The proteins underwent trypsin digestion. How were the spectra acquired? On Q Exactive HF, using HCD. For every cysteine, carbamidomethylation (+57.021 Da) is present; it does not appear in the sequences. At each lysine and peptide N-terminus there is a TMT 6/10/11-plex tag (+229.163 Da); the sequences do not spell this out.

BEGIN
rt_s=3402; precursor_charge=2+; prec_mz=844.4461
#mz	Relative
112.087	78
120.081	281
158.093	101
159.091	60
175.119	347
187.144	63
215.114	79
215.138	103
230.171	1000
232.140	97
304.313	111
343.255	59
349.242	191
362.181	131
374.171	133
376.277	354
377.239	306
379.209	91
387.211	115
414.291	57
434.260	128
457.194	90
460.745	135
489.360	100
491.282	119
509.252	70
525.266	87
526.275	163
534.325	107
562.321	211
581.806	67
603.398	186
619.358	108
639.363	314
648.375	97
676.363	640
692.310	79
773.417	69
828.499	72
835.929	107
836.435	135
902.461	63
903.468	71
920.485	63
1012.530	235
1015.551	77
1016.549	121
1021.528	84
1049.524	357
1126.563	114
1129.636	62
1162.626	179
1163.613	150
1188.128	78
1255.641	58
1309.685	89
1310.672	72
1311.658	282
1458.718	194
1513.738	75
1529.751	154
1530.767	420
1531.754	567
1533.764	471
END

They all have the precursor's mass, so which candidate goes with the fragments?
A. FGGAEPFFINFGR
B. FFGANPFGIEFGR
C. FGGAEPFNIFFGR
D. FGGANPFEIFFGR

FGGANPFEIFFGR, listed as D. Matches among the b and y ions: 11 for A, 7 for B, 15 for C and 18 for D.

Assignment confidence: 99%
Interpreted peaks:
mz,ion
112.09,imm(R-NH3)
120.08,imm(F)
158.09,y1-NH3
175.12,y1
215.11,y2-NH3
230.17,intact tag
232.14,y2
349.24,a1
362.18,y3-NH3
374.17,int(PFE)
377.24,b1
379.21,y3
434.26,b2
491.28,b3
509.25,y4-NH3
526.28,y4
534.33,a4
562.32,b4
639.36,y5
676.36,b5
773.42,b6
835.93,p-NH3²⁺
836.44,p-NH3²⁺ M+1
902.46,b7-H2O
903.47,b7-NH3
920.49,b7
1012.53,y8
1021.53,a8
1049.52,b8
1126.56,y9
1162.63,b9
1309.69,b10
1311.66,y12